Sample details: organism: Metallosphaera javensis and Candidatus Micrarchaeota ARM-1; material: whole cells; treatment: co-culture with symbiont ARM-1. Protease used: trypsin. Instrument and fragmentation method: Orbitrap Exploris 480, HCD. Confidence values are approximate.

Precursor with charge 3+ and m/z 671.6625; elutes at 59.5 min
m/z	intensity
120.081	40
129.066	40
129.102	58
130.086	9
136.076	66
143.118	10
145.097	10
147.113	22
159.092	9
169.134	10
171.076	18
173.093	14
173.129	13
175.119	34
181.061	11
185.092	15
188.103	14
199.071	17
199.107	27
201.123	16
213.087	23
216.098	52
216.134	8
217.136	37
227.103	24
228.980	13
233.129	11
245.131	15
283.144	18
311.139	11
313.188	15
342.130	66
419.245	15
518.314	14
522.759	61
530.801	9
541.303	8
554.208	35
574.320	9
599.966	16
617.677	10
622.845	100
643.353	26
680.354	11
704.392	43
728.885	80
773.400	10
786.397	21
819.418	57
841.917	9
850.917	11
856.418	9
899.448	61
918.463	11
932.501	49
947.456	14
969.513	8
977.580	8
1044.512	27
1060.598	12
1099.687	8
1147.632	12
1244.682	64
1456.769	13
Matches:
* TNPEDPDPSKIDWVMLR (99%)
PTMs: none; Formula: C88H137N23O29S; Theoretical neutral mass: 2011.9673 Da; Precursor mass error: -0.8 ppm; Share of listed intensity explained: 64%; Cleavages seen: 14 of 16; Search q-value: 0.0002
Annotation: 159.092 [imm W]; 175.119 [y1]; 185.092 [int. PS]; 188.103 [a2]; 199.071 [b2-NH3]; 199.107 [int. PE-CO]; 213.087 [int. DP]; 216.098 [b2]; 216.134 [int. SK]; 217.136 [int. ML-CO]; 227.103 [int. PE]; 245.131 [int. ML]; 313.188 [int. PSK]; 342.130 [int. PED]; 419.245 [y3]; 518.314 [y4]; 530.801 [y8^2]; 554.208 [int. PEDPD]; 574.320 [y9^2]; 599.966 [y15^3]; 622.845 [y10^2]; 680.354 [y11^2]; 704.392 [y5]; 728.885 [y12^2]; 786.397 [y13^2]; 819.418 [y6]; 841.917 [y14-H2O^2]; 850.917 [y14^2]; 899.448 [y15^2]; 932.501 [y7]; 947.456 [y16-H2O^2]; 1060.598 [y8]; 1147.632 [y9]; 1244.682 [y10]; 1456.769 [y12]